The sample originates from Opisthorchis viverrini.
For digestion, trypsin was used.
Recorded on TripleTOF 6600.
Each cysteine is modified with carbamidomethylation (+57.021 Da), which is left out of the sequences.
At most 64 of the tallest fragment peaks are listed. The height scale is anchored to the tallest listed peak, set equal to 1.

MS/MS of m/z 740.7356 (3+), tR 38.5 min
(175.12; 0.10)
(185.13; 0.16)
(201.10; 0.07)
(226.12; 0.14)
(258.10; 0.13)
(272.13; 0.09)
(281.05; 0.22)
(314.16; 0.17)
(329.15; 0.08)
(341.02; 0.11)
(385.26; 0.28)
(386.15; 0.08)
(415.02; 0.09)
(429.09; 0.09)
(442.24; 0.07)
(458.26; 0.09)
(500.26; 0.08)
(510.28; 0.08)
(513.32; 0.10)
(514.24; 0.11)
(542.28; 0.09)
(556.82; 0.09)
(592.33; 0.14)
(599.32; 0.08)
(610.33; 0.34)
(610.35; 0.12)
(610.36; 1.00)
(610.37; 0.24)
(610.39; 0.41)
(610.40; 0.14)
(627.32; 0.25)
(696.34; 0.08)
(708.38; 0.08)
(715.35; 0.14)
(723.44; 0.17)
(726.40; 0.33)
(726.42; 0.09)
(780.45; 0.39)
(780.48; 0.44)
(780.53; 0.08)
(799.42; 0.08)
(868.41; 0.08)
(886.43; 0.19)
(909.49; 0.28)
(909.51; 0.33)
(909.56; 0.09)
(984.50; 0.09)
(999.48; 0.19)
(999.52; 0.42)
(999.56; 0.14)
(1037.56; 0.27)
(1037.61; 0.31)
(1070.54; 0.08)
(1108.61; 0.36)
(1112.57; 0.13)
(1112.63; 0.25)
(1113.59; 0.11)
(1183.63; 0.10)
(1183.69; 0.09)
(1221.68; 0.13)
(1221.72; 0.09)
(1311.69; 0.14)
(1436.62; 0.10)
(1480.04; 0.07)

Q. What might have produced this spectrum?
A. LAEAELVCLLAQEGLPQPIR - very high

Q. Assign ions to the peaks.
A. {"610.36": "y5", "780.48": "y7", "999.52": "b9", "1108.61": "y10", "909.51": "y8", "726.40": "b7", "909.49": "y16-H2O^2", "385.26": "y3", "1037.56": "y9", "627.32": "b6", "1112.63": "b10", "886.43": "b8", "314.16": "b3", "723.44": "y6", "185.13": "b2", "1311.69": "b12", "226.12": "int. PQ", "258.10": "int. QE", "1221.68": "y11", "514.24": "b5", "175.12": "y1", "513.32": "y4", "1183.63": "b11", "868.41": "b8-H2O", "329.15": "int. AQE", "510.28": "y9-H2O^2", "708.38": "b7-H2O"}

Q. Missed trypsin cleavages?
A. Zero missed sites.